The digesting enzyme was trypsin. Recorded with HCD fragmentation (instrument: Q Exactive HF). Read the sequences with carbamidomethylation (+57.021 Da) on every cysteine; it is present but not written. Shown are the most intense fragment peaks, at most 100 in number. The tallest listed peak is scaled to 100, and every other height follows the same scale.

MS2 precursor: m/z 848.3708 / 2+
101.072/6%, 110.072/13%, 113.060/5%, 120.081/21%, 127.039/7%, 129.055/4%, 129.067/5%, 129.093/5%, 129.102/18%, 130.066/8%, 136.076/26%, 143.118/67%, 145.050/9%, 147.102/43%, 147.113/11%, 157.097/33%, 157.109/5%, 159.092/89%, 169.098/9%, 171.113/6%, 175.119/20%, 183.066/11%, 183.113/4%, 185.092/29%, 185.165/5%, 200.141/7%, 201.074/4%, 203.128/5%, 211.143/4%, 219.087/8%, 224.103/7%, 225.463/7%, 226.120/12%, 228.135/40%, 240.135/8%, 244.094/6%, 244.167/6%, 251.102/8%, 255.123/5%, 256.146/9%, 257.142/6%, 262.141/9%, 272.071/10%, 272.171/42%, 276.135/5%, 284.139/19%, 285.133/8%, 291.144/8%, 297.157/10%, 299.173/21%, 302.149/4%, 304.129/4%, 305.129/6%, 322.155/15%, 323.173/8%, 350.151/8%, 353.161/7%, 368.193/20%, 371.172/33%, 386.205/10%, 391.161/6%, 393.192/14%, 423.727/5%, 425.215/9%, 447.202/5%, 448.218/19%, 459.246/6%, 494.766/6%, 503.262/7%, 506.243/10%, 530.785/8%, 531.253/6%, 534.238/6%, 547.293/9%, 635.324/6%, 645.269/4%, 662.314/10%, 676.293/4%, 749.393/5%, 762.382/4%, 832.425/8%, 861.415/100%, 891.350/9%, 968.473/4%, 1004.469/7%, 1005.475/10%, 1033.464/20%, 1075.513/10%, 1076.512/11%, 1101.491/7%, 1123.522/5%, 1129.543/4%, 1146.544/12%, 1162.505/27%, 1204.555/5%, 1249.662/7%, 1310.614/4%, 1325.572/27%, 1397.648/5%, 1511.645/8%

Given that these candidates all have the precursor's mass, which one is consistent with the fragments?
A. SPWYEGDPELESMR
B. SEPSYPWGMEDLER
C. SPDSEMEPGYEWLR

Option A. Matches (b and y ions) = 11 for A, 1 for B and 3 for C.

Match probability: 99%
Ions assigned:
136.076 Imm-Y
157.097 a_2+
157.109 y_1-H2O+
159.092 Imm-W
175.119 y_1+
185.092 b_2+
353.161 b_3-H2O+
371.172 b_3+
393.192 y_3+
447.202 PWY internal
506.243 a_4+
534.238 b_4+
635.324 y_5+
645.269 b_5-H2O+
861.415 y_7+
1033.464 y_9+
1162.505 y_10+
1325.572 y_11+
1511.645 y_12+